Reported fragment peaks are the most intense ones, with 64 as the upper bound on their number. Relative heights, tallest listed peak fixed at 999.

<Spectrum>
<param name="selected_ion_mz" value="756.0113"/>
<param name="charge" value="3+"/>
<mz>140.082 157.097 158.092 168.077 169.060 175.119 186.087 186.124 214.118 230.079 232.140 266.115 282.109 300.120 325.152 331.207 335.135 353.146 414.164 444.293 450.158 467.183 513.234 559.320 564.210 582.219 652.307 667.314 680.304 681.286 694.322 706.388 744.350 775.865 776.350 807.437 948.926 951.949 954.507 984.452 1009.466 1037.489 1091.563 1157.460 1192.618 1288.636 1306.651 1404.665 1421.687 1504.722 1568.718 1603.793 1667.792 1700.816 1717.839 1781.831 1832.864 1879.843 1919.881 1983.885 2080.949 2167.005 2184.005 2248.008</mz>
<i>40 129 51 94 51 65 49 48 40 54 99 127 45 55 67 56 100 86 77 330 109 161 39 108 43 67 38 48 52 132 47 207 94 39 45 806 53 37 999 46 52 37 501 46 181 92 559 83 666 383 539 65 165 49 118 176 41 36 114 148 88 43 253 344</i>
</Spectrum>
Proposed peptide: QGPSDNVM[Oxidation]N[Deamidated]NTHFTFDLVGR, probability 80%; or QGPSDNVM[Oxidation]NN[Deamidated]THFTFDLVGR, probability 20%
Source protein: Saccharopine dehydrogenase-like oxidoreductase (LOC113496382, A0A7E5VSQ4)
Precursor neutral mass: 2265.012 Da
Peak annotations (top candidate): 954.507 y8 | 807.437 y7 | 1421.687 y12 | 1306.651 y11 | 1568.718 y13 | 1091.563 y9 | 1504.722 y13-CH4SO | 444.293 y4 | 706.388 y6 | 1192.618 y10 | 1781.831 y15 | 1667.792 y14 | 467.183 b5-H2O | 1983.885 y17 | 681.286 b7-NH3 | 157.097 internal VG | 266.115 b3-NH3 | 1717.839 y15-CH4SO | 1919.881 y17-CH4SO | 559.320 y5 | 232.140 y2 | 168.077 b2-H2O | 1288.636 y11-H2O | 2080.949 y18 | 353.146 b4-NH3 | 1404.665 y12-NH3 | 414.164 internal PSDN | 582.219 b6-NH3 | 175.119 y1 | 1603.793 y14-CH4SO | 331.207 y3 | 300.120 internal PSD | 230.079 internal DN | 948.926 y16++ | 680.304 b7-H2O | 169.060 b2-NH3 | 158.092 a2 | 186.087 b2 | 186.124 internal NV-CO | 694.322 y18+++ | 1157.460 b11-H2O | 776.350 y13-NH3++ | 282.109 internal PSD-H2O | 1832.864 y16-CH4SO | 214.118 internal NV | 775.865 y13-H2O++ | 513.234 internal PSDNV | 1879.843 y16-NH3

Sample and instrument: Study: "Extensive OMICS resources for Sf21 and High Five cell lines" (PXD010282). Species in the dataset: Spodoptera frugiperda and Trichoplusia ni. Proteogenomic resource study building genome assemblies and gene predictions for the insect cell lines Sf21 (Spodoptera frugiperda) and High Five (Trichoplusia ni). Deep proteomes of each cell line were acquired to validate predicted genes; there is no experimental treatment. Sample details: strain: High Five; material: cells; extract: tryptic peptides, high pH reversed-phase prefractionated; method: MaxQuant Andromeda peak list, HCD FTMS. The proteins underwent trypsin digestion. These are deconvoluted peaks, so an ion of higher charge, the precursor included, can appear at its 1+ m/z.